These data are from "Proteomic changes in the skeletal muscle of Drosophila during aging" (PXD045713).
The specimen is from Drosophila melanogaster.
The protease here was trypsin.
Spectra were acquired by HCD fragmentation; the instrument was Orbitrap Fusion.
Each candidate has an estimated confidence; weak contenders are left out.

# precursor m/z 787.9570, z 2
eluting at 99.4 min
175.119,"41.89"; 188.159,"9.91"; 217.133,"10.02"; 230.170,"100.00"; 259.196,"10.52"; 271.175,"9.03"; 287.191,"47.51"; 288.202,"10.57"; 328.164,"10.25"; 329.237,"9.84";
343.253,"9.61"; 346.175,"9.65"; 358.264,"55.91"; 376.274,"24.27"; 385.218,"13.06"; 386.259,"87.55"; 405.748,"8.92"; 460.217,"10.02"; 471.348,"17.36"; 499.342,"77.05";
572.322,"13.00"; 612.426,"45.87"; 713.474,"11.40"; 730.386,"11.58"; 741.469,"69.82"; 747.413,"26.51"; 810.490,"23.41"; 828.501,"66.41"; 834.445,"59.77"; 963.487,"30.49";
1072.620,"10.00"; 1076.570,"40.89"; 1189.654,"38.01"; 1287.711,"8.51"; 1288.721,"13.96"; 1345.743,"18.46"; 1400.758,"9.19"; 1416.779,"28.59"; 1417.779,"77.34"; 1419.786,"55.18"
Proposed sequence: [+229.1629]-GVILESPFTNIR
Posterior probability: 99%
Also possible: n/a
Modifications: a TMT 6/10/11-plex tag on the N-terminus
Theoretical neutral mass: 1573.9031 Da
Mass error: -2.3 ppm
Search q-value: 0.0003
Observed mass: 1573.899 Da
Fragment assignments:
175.12	y1
230.17	intact tag
259.20	a1
271.18	y2-NH3
287.19	b1
288.20	y2
328.16	internal PFT-H2O
346.18	internal PFT
358.26	a2
385.22	y3-NH3
386.26	b2
460.22	internal PFTN
471.35	a3
499.34	b3
612.43	b4
713.47	a5
730.39	y6-NH3
741.47	b5
747.41	y6
810.49	b6-H2O
828.50	b6
834.45	y7
963.49	y8
1072.62	b8
1076.57	y9
1189.65	y10
1287.71	b10
1288.72	y11